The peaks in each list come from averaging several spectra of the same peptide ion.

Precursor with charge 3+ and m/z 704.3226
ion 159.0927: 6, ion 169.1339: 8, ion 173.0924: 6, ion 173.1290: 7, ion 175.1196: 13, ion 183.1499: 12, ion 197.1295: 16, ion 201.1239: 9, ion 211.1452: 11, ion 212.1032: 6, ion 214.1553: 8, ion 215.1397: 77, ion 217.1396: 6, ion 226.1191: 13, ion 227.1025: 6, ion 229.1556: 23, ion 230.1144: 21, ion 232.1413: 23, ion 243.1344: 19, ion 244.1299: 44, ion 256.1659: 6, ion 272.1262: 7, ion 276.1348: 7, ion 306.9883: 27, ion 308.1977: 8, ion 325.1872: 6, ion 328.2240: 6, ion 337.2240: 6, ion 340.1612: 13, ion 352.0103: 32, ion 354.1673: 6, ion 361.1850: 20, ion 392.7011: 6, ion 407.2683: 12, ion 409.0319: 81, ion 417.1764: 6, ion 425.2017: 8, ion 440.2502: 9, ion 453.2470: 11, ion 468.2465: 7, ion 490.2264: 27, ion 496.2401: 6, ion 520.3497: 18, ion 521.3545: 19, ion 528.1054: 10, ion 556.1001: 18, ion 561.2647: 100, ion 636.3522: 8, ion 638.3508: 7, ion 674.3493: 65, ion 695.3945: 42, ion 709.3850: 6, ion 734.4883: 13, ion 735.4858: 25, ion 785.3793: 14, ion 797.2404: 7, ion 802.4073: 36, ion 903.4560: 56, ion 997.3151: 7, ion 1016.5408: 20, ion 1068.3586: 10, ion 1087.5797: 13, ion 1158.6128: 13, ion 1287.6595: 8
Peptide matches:
#1 C[+57.0215]DCGFQLEAALTQIAEEGR	0.99
Modified residues: carbamidomethylation on C1; Elemental formula: C87H139N25O32S2; Explained intensity: 37%; Bond coverage: 12 of 18; Organism: Escherichia coli; Residues whose order the peaks leave open: C1-L7
What each peak is:
- 175.1196: y1
- 232.1413: y2
- 256.1659: internal AAL
- 272.1262: internal EAA
- 361.1850: y3
- 392.7011: y7-H2O++
- 490.2264: y4
- 561.2647: y5
- 674.3493: y6
- 785.3793: y7-NH3
- 802.4073: y7
- 903.4560: y8
- 1016.5408: y9
- 1087.5797: y10
- 1158.6128: y11
- 1287.6595: y12

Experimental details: The sample derives from Escherichia coli. The peptide ions were fragmented by HCD.